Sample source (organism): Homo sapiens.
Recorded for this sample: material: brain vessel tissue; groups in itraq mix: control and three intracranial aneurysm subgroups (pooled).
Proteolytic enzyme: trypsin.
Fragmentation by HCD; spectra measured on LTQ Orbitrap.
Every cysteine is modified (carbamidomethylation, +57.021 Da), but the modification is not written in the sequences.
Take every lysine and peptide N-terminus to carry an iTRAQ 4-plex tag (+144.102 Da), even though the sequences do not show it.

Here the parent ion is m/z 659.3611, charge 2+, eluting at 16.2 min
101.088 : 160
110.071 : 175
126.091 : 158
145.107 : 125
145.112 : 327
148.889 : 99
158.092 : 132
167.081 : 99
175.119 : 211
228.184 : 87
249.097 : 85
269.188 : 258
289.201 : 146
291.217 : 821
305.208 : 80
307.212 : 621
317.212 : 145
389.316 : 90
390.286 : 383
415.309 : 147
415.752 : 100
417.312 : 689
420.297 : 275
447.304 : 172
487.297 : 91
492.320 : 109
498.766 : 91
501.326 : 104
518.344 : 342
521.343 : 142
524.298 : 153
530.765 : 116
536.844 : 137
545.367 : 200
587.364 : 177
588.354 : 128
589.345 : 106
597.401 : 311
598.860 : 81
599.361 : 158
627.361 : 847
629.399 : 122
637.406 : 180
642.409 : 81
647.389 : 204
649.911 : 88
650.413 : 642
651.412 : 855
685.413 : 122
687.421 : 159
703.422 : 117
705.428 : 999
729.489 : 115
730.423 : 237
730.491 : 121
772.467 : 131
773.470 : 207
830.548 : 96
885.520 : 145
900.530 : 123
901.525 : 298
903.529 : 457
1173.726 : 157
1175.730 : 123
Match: LHEM[Oxidation]EGAVK 90%
Mods: oxidation on M4
Matched intensity: 23%
Bond coverage: 6 of 8
Stretches of unproven order: H2-E3, G6-A7
Assigned peaks:
101.088 : 160 <?>
110.071 : 175 <imm. H>
126.091 : 158 <?>
145.107 : 125 <?>
145.112 : 327 <?>
148.889 : 99 <?>
158.092 : 132 <?>
167.081 : 99 <?>
175.119 : 211 <?>
228.184 : 87 <?>
249.097 : 85 <?>
269.188 : 258 <?>
289.201 : 146 <?>
291.217 : 821 <y1>
305.208 : 80 <?>
307.212 : 621 <?>
317.212 : 145 <?>
389.316 : 90 <?>
390.286 : 383 <y2>
415.309 : 147 <?>
415.752 : 100 <?>
417.312 : 689 <?>
420.297 : 275 <?>
447.304 : 172 <?>
487.297 : 91 <?>
492.320 : 109 <?>
498.766 : 91 <y8-CH4SO 2+>
501.326 : 104 <?>
518.344 : 342 <y4>
521.343 : 142 <?>
524.298 : 153 <b3>
530.765 : 116 <y8 2+>
536.844 : 137 <?>
545.367 : 200 <?>
587.364 : 177 <?>
588.354 : 128 <?>
589.345 : 106 <?>
597.401 : 311 <?>
598.860 : 81 <?>
599.361 : 158 <?>
627.361 : 847 <precursor-CH4SO 2+>
629.399 : 122 <?>
637.406 : 180 <?>
642.409 : 81 <?>
647.389 : 204 <y5>
649.911 : 88 <?>
650.413 : 642 <?>
651.412 : 855 <?>
685.413 : 122 <?>
687.421 : 159 <?>
703.422 : 117 <?>
705.428 : 999 <?>
729.489 : 115 <?>
730.423 : 237 <y6-CH4SO>
730.491 : 121 <?>
772.467 : 131 <?>
773.470 : 207 <?>
830.548 : 96 <?>
885.520 : 145 <?>
900.530 : 123 <?>
901.525 : 298 <?>
903.529 : 457 <?>
1173.726 : 157 <?>
1175.730 : 123 <?>